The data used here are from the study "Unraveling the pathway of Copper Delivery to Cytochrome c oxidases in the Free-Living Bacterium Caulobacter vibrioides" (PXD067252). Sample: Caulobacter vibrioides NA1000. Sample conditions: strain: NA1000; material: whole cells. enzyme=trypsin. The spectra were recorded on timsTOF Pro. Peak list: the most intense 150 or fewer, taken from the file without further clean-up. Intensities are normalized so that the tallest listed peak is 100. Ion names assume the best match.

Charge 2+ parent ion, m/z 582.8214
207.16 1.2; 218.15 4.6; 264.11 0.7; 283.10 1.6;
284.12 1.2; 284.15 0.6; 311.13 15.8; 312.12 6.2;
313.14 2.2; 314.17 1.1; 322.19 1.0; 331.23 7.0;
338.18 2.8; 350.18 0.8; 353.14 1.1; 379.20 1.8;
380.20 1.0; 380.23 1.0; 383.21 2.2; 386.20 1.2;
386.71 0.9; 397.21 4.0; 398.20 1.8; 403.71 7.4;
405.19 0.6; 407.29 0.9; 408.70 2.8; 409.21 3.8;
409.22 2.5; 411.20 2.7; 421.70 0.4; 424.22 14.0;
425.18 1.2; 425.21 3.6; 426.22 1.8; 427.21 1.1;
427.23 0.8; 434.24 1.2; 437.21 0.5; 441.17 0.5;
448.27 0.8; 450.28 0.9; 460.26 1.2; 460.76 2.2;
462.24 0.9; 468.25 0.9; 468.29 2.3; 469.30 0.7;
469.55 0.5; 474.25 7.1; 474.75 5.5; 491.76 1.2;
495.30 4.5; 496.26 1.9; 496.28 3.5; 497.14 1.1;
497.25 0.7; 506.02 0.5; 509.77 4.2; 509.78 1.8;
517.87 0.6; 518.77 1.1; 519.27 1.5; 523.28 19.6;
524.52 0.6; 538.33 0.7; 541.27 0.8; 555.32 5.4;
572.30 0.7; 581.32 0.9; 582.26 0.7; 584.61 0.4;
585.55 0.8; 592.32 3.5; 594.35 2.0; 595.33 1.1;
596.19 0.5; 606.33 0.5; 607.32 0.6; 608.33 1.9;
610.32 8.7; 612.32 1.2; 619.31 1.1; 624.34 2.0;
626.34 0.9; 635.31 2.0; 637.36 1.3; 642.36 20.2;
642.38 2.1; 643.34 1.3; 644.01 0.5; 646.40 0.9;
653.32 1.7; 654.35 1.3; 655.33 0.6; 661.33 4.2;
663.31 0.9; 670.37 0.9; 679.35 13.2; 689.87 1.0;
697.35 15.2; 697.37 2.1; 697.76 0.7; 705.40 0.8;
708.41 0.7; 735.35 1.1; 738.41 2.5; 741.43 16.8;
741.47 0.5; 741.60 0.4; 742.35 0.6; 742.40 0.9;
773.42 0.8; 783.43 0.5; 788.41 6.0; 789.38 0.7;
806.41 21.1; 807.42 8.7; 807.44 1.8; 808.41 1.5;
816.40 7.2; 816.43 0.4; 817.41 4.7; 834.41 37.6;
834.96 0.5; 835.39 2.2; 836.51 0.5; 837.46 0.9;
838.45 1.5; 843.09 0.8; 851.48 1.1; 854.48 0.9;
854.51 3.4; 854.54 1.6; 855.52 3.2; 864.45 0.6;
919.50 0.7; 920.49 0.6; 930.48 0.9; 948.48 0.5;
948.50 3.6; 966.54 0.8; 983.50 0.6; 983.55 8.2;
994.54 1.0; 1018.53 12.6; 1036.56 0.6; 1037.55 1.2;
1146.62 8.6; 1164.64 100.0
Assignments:
ion	m/z
y2 +AK	218.15
y3 +I	331.23
y4 +H	468.29
y5 +S	555.32
y6 +S	642.36
y7 +V	741.43
y8 +L	854.51
b3 +QAE[-18.0106]	311.13
b4 +L	424.22
b5 +V	523.28
b6 +S	610.32
b7 +S	697.35
b8 +H	834.41
b9(2+) +I	474.25
b10 +A	1018.53
b10(2+)	509.77
y4-H2O	450.28
y6-H2O	624.34
y9-NH3	948.50
y10-H2O(2+)	509.78
b6-H2O	592.32
b7-H2O	679.35
b8-H2O	816.40
b8-H2O(2+)	408.70
b9-NH3	930.48
a8	806.41
precursor	1164.64
HIA internal	322.19
SHI internal	338.18
y4+i	469.30
b9(2+)+i	474.75
a8+i	807.42
b8-H2O+i	817.41
y8+i	855.52
First choice: QAE[-18.0106]LVSSHIAK (toss-up)
Neutral mass: 1163.628 Da